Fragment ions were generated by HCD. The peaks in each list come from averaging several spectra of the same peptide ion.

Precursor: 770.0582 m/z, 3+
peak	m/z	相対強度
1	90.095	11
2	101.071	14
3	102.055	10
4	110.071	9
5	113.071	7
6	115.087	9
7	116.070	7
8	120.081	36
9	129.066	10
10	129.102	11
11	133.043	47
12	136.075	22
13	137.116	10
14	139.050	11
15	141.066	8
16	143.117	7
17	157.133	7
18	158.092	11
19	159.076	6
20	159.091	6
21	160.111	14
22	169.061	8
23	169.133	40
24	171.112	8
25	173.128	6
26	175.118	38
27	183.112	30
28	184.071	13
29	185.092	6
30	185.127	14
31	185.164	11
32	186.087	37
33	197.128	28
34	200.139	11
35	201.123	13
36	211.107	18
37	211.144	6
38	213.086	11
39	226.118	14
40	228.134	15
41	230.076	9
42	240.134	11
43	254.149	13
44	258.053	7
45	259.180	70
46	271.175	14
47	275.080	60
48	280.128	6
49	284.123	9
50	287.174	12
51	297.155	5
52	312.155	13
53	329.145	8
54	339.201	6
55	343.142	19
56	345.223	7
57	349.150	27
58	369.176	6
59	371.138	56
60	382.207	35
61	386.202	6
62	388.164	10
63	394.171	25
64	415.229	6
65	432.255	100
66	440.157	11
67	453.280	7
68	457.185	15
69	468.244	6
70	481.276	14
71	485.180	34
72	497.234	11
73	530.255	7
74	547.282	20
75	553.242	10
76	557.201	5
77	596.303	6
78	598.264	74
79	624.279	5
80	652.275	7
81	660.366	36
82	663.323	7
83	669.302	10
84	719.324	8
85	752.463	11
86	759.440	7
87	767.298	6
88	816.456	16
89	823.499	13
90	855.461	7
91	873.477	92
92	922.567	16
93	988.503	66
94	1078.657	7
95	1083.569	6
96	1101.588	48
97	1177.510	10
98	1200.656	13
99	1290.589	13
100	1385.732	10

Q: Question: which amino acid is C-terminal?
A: The residue is arginine (R).

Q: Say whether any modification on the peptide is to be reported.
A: Yes, it bears ammonia loss on C3.

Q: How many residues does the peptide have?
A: Number of residues: 23.

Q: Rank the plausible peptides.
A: QVC(-17.03)NLADPVGQVIDGGVLDSGLR [98%]

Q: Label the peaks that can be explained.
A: 432.26 [y4], 873.48 [y9], 988.50 [y10], 1101.59 [y11], 175.12 [y1], 660.37 [y6], 382.21 [internal PVGQ], 547.28 [y5], 211.11 [b2-NH3], 816.46 [y8], 228.13 [b2], 271.18 [y2-NH3], 101.07 [a1], 481.28 [internal PVGQV], 1200.66 [y12], 254.15 [internal PVG], 312.16 [internal DPV], 200.14 [a2], 158.09 [y1-NH3], 1385.73 [y14], 230.08 [internal DGG], 284.12 [internal ADP], 329.15 [internal DGGV], 759.44 [y7], 855.46 [y9-H2O], 530.26 [y5-NH3], 345.22 [y3], 415.23 [y4-NH3], 1083.57 [y11-H2O], 369.18 [internal DPVG]

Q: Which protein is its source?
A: Gamma-glutamyl phosphate reductase (proA, P07004), residues 82 to 104.

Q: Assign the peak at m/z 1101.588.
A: m/z 1101.588 is due to y11, that is, the last 11 residues (IDGGVLDSGLR), charge 1+.

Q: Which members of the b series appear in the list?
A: b2.

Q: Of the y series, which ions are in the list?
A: y1, y3, y4, y5, y6, y7, y8, y9, y10, y11, y12 and y14.